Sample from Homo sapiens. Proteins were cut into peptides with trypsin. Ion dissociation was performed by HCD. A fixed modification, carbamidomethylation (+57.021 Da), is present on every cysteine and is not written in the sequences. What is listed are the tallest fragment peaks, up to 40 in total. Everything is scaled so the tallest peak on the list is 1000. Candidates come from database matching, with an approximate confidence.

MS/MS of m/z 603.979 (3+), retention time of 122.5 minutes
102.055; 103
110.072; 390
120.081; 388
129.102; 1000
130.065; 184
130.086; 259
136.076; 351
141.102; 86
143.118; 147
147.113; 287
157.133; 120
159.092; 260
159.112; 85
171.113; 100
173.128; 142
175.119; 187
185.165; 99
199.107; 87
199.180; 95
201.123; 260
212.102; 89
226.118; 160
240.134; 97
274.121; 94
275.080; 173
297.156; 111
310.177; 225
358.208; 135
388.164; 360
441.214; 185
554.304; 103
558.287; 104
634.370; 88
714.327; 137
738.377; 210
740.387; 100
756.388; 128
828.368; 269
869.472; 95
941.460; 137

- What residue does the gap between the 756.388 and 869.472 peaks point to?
  The residue mass of leucine or isoleucine (L/I) is 113.084, which matches the gap of 113.084.

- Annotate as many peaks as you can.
  147.11,y(1)
310.18,y(2)
441.21,y(3)
554.30,y(4)
714.33,y(5)
828.37,y(6)
941.46,y(7)
558.29,b(6)
756.39,b(8)
869.47,b(9)
129.10,y(1)-H2O
130.09,y(1)-NH3
199.11,b(4)-NH3²⁺
738.38,b(8)-H2O
388.16,int. LNC
136.08,immonium Y

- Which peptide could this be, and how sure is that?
  #1 VDKAGSPTLLNCLMYK (99%)

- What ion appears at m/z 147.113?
  mz=147.113; ion=y(1); description=the last residue (K), charge 1+

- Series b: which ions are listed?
  b6, b8 and b9.

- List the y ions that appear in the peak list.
  y1, y2, y3, y4, y5, y6 and y7.

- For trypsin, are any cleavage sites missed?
  1 missed, following K3.